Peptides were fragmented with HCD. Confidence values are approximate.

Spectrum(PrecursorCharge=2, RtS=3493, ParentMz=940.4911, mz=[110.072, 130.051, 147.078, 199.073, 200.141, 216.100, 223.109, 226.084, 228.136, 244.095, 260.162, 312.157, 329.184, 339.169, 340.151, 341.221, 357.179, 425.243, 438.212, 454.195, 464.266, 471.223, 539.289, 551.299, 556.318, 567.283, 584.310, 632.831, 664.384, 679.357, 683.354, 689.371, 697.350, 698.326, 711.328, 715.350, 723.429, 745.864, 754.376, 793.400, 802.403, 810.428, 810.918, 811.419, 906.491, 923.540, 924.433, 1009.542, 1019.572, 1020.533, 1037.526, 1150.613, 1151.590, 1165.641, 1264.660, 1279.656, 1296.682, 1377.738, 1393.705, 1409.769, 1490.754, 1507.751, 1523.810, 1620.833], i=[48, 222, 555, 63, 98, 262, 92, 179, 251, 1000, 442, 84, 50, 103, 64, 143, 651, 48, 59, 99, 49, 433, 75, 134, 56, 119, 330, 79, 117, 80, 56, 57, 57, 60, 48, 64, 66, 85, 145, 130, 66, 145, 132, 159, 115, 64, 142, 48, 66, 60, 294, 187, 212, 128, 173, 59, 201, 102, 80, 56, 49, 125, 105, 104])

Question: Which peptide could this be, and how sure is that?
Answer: NEINIMNQLSHVNLIQ, 0.99

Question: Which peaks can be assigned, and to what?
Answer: y1 = 147.08, y2 = 260.16, y8 = 923.54, y10 = 1165.64, y11 = 1296.68, y12 = 1409.77, y13 = 1523.81, b2 = 244.10, b3 = 357.18, b4 = 471.22, b5 = 584.31, b6 = 715.35, b12 = 1393.71, b12++ = 697.35, b13 = 1507.75, b13++ = 754.38, b14 = 1620.83, b14++ = 810.92, y1-NH3 = 130.05, y11-NH3 = 1279.66, b2-H2O = 226.08, b3-H2O = 339.17, b3-NH3 = 340.15, b4-NH3 = 454.20, b5-NH3 = 567.28, b6-NH3 = 698.33, b13-NH3++ = 745.86, b14-NH3++ = 802.40, a2 = 216.10, a3 = 329.18, int. IN-CO = 200.14, int. IN = 228.14, int. INI = 341.22, int. SHVN = 438.21, int. HVNL = 464.27, immonium H = 110.07, b14++ M+1 = 811.42

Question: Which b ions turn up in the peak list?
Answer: b2, b3, b4, b5, b6, b12, b13 and b14.

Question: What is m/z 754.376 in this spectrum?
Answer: The peak at m/z 754.376 is the ion b13++, which here means the first 13 residues (NEINIMNQLSHVN), charge 2+.

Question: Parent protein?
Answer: Myosin light chain kinase 3 (MYLK3, Q32MK0), residues 559 to 574.

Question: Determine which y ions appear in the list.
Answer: y1, y2, y8, y10, y11, y12 and y13.